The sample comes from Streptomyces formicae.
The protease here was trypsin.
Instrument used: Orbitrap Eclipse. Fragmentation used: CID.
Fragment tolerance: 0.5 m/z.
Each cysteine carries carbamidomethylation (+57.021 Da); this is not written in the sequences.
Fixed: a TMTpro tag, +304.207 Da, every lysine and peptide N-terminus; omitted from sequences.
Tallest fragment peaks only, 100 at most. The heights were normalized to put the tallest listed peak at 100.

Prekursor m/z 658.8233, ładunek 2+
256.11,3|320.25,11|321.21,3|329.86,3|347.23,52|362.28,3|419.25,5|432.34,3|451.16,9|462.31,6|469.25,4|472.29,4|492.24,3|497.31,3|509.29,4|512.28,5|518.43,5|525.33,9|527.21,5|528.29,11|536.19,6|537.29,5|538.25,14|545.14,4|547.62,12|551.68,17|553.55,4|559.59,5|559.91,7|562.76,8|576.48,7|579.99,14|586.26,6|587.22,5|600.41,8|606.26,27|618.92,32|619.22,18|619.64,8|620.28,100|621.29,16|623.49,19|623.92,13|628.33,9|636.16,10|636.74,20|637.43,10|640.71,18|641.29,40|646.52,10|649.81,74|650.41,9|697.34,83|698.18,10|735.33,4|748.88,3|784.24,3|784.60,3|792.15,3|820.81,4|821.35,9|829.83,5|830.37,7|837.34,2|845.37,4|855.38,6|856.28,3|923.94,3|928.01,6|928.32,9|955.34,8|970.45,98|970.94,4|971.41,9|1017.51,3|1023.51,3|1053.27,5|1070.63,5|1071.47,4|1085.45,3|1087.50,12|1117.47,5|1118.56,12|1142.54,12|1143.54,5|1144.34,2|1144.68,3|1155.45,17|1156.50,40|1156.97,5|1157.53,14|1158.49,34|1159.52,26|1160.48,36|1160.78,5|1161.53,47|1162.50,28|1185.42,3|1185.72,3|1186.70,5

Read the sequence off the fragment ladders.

The precursor has m/z 658.8233 and charge 2+, which gives a neutral mass of 1315.632 Da.

From a start of water plus a proton (19.018), the y ions read from the C-terminal end:
y(n) 347.23: +328.21 = residues left unassigned
y(n) 462.31: +115.08 = D
y(n) 620.28: +157.97 = possibly A + S, or G + T
y(n) 735.33: +115.05 = D
y(n) 955.34: +220.01 = possibly G + Y
Step from the final y ion to the whole peptide (MH+): 361.30 = G with the terminal +304.21

b series, reading in from the N-terminus, initial value a proton (1.007):
b1 362.28: +361.27 = G with the terminal +304.21
b2 525.33: +163.05 = Y
b4 697.34: +172.01 = possibly A + T, or D + G
b5 784.24: +86.90 = S
b6 855.38: +71.14 = A
b7 970.45: +115.07 = D
b9 1142.54: +172.09 = possibly A + T, or D + G
Remaining mass between the last b ion and MH+ - H2O: 156.09 = R

From b 525.33, y 735.33 and the neutral mass: 56.99 = G

Together the steps give GYGDSAD{172.09}R, with each open stretch written as its mass.

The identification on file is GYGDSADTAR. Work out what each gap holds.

172.09 = TA (calculated 172.085)
Calculated mass 1315.633 Da; observed 1315.632 Da.

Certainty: 0.99
Ion assignments:
mz,ion
347.23,y3 +TAR
462.31,y4 +D
620.28,y6 +SA
735.33,y7 +D
955.34,y9 +YG
362.28,b1 +G
525.33,b2 +Y
697.34,b4 +GD
784.24,b5 +S
855.38,b6 +A
970.45,b7 +D
1142.54,b9 +TA
837.34,b6-18
497.31,a2
649.81,p-18^2+
621.29,y6 M+1
698.18,b4 M+1
856.28,b6 M+1
1143.54,b9 M+1